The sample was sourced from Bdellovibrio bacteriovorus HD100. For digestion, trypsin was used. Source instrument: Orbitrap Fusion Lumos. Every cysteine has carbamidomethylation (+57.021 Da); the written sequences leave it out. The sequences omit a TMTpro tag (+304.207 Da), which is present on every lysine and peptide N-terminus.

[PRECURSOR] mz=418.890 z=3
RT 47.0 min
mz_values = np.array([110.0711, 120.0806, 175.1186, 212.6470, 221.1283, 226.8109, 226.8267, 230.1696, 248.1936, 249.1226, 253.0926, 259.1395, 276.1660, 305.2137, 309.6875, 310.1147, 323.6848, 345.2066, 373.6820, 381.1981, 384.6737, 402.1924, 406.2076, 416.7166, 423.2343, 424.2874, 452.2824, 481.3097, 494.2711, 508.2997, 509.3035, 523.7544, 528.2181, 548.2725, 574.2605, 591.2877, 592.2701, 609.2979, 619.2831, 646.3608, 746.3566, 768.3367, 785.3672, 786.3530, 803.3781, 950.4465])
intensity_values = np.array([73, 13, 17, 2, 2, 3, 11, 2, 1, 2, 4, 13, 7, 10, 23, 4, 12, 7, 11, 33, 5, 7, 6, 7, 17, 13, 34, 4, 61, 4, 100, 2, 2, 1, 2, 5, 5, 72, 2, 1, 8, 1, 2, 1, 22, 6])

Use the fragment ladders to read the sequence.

The precursor ion (m/z 418.890, charge 3+) has a neutral mass of 1253.648 Da.

y ions: C-terminus first, starting mass water plus a proton (19.018):
y1 175.1186: +156.1008 = R
y2 276.1660: +101.0474 = T
y3 423.2343: +147.0683 = F
y4 494.2711: +71.0368 = A
y5 609.2979: +115.0268 = D
y6 746.3566: +137.0587 = H
y7 803.3781: +57.0215 = G
Subtract the last y ion from the whole peptide (MH+): 451.28 = F with the terminal +304.21

The b-ion series, read from the N-terminus, with a start of 1.007 (one proton):
b1 452.2824: +451.2751 = F with the terminal +304.21
b2 509.3035: +57.0211 = G
b3 646.3608: +137.0573 = H

The peptide matched here is FGHDAFTR; its mass is calculated as 1253.648 Da.

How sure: 99%
Peak annotations: 175.1186 y1+, 276.1660 y2+, 423.2343 y3+, 494.2711 y4+, 609.2979 y5+, 746.3566 y6+, 373.6820 y6++, 803.3781 y7+, 402.1924 y7++, 452.2824 b1+, 509.3035 b2+, 646.3608 b3+, 323.6848 b3++, 381.1981 b4++, 416.7166 b5++, 259.1395 y2-NH3+, 406.2076 y3-NH3+, 591.2877 y5-H2O+, 592.2701 y5-NH3+, 785.3672 y7-H2O+, 786.3530 y7-NH3+, 424.2874 a1+, 481.3097 a2+, 221.1283 FT-CO internal, 249.1226 FT internal, 253.0926 HD internal, 310.1147 GHD internal, 110.0711 H immonium, 120.0806 F immonium, 305.2137 cleaved tag